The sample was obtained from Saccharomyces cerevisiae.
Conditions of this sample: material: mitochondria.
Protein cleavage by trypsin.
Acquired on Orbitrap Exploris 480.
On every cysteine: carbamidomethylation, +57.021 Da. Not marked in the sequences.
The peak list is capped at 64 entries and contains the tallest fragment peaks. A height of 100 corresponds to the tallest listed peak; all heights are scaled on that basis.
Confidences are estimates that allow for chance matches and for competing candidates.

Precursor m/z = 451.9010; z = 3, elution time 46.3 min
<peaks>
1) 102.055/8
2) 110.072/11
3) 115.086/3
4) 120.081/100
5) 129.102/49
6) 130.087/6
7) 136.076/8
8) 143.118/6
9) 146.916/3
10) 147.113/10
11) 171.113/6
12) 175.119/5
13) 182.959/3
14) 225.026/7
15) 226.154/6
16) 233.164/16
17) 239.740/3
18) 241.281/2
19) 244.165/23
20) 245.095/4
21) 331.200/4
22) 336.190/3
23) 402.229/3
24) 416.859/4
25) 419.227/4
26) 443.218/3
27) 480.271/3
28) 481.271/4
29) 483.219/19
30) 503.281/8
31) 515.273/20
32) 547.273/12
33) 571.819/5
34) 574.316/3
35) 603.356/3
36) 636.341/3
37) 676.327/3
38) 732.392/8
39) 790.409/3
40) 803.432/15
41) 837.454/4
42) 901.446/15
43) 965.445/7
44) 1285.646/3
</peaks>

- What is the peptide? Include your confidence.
  FLKPM[Oxidation]M[Oxidation]ATASPK
Probability correct: 99%

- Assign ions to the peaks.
  120.081,F immonium
129.102,y1-H2O
130.087,y1-NH3
147.113,y1
226.154,y2-H2O
233.164,a2
244.165,y2
245.095,internal PM[Oxidation]
331.200,y3
402.229,y4
483.219,y9++
503.281,y5
515.273,y10-CH4SO++
547.273,y10++
574.316,y6
901.446,y9-CH4SO
965.445,y9

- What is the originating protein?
  Mitochondrial ATPase complex subunit ATP10 (ATP10, P18496), residues 22 to 33.

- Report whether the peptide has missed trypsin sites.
  Missed cleavages: none.

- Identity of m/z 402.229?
  m/z: 402.229 | Ion: y4 | Description: the last 4 residues (ASPK), charge 1+

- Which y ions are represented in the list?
  y1, y2, y3, y4, y5, y6, y9 and y10.